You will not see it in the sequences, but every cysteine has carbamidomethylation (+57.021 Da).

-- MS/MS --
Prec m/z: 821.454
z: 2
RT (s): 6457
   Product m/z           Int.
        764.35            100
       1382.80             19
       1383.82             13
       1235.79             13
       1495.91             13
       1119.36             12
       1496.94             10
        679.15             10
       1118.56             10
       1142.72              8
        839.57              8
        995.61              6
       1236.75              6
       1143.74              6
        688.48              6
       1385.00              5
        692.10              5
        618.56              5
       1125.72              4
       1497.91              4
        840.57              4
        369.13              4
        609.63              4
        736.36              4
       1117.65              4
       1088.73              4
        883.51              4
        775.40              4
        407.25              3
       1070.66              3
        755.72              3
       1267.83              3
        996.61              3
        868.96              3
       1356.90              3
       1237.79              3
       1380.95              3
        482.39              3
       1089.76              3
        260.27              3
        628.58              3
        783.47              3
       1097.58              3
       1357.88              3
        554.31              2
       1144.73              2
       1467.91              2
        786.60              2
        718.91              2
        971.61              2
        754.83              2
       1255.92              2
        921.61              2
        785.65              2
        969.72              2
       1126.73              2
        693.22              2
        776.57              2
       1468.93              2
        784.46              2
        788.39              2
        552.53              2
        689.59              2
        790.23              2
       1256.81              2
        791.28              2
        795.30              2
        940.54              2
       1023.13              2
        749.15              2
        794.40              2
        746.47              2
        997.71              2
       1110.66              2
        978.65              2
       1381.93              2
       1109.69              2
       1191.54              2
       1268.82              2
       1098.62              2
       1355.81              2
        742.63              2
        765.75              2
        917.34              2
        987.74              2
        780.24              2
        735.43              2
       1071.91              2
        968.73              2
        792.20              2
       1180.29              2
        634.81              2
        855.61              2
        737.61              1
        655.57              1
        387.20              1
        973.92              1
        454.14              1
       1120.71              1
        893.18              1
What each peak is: 260.27 -> y2+ +IK; 407.25 -> y3+ +F; 554.31 -> y4+ +F; 839.57 -> y7+ +PST; 995.61 -> y8+ +R; 1142.72 -> y9+ +F; 1255.92 -> y10+ +I; 628.58 -> y10++; 1356.90 -> y11+ +T; 679.15 -> y11++; 764.35 -> y13++ +GI; 1088.73 -> b10+; 1235.79 -> b11+ +F; 1382.80 -> b12+ +F; 1495.91 -> b13+ +I; 1125.72 -> y9-NH3+; 482.39 -> b5-H2O+; 785.65 -> b7-H2O+; 786.60 -> b7-NH3+; 883.51 -> b8-NH3+; 969.72 -> b9-H2O+; 1070.66 -> b10-H2O+; 1467.91 -> a13+; 840.57 -> y7+ isotope; 996.61 -> y8+ isotope; 1089.76 -> b10+ isotope; 1126.73 -> y9-NH3+ isotope; 1143.74 -> y9+ isotope; 1236.75 -> b11+ isotope; 1256.81 -> y10+ isotope; 1357.88 -> y11+ isotope; 1383.82 -> b12+ isotope; 1496.94 -> b13+ isotope
Plausible peptides:
* DGITIFRPSTFFIK, very high
Calculated mass: 1640.8926 Da; Matched intensity: 61%; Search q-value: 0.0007; Observed mass: 1640.893 Da; Order not fixed by the main ion series: G2-I3, P8-T10

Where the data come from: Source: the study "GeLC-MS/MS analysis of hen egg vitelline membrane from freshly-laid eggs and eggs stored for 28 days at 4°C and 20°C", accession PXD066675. Biological source: Gallus gallus. The sample: strain: Lohmann Tradition laying hens; material: egg vitelline membrane; time: 28 days storage; treatment: storage at 20 °C. Enzyme used for proteolysis: trypsin. Source instrument: LTQ Orbitrap Velos. Fragment masses are of low resolution, good to about 0.5 m/z.